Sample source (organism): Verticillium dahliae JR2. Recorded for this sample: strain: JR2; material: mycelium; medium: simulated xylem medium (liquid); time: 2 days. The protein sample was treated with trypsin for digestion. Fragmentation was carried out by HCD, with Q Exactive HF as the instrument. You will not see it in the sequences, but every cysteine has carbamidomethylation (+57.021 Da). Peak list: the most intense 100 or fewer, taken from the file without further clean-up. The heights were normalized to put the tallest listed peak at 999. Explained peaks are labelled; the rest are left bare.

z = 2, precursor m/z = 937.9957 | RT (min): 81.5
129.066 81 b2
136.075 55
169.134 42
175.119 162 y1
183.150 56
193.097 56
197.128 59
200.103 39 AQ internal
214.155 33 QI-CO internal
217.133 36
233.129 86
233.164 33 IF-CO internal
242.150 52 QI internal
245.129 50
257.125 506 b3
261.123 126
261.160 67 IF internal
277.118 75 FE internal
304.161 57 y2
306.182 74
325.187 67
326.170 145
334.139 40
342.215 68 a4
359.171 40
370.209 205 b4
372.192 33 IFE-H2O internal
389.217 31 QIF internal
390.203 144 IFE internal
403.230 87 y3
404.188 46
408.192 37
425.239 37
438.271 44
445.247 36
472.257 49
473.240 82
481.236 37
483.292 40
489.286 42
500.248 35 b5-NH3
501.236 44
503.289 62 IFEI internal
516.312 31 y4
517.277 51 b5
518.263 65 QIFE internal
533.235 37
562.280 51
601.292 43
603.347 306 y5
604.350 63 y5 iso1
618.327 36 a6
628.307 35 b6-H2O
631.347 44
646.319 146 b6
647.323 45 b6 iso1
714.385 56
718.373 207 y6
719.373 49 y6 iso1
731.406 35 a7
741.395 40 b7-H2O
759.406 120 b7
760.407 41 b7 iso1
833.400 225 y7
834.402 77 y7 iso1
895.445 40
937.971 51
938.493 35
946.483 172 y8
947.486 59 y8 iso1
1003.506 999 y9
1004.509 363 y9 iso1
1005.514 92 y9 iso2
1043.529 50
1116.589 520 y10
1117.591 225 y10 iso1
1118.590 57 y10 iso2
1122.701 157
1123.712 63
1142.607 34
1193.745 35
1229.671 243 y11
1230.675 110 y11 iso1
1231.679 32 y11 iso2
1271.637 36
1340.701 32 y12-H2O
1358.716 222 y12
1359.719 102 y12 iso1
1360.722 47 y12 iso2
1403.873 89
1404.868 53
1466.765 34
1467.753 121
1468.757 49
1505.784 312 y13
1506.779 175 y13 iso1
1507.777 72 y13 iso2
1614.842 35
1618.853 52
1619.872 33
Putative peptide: GAQIFEILGLDDSIVER
How sure: 0.99
Mods: none
Molecular formula: C83H135N21O28
Mass error: -0.9 ppm
Bond coverage: 15 of 16
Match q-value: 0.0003
Order taken from the database: G1-A2